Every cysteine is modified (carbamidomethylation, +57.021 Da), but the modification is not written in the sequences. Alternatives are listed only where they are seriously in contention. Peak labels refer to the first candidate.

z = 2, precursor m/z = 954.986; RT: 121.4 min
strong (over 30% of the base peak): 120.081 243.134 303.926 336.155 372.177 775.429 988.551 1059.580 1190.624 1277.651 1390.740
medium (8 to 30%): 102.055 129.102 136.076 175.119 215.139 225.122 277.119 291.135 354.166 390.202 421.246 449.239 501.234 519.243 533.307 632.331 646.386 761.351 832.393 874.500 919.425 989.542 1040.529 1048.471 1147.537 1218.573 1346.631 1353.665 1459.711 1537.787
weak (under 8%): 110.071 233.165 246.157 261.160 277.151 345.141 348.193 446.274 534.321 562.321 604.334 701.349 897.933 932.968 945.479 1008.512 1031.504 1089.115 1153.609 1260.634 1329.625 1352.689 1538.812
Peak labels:
- 175.12: y1
- 246.16: y2
- 446.27: y4
- 533.31: y5
- 646.39: y6
- 775.43: y7
- 874.50: y8
- 988.55: y9
- 1059.58: y10
- 1190.62: y11
- 1277.65: y12
- 1390.74: y13
- 243.13: b2
- 372.18: b3
- 519.24: b4
- 632.33: b5
- 1260.63: y12-17
- 225.12: b2-18
- 354.17: b3-18
- 501.23: b4-18
- 701.35: b6-18
- 832.39: b7-18
- 102.06: a1
- 215.14: a2
- 604.33: a5
- 233.17: int. FL-28
- 261.16: int. FL
- 277.12: int. EF
- 348.19: int. FLS
- 390.20: int. LEF
- 120.08: Imm-F
Call: ELEFLSMANVELSSLAR (90%)
Modifications: none; Calculated monoisotopic mass: 1907.9663 Da; Matched intensity: 62%; Bonds covered: 14 of 16; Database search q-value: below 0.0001; Source protein: Acidic leucine-rich nuclear phosphoprotein 32 family member E (Anp32e, P97822); Location: 43-59; Species: Mus musculus

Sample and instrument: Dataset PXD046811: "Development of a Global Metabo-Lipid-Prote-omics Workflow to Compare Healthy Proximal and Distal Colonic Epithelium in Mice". The sample originates from Mus musculus. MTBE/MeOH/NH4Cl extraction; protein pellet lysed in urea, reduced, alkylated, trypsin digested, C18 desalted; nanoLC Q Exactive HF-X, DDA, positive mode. Sample conditions: genotype: wild type; health: healthy. Enzyme used for proteolysis: trypsin. Which instrument and fragmentation? Q Exactive HF-X and HCD.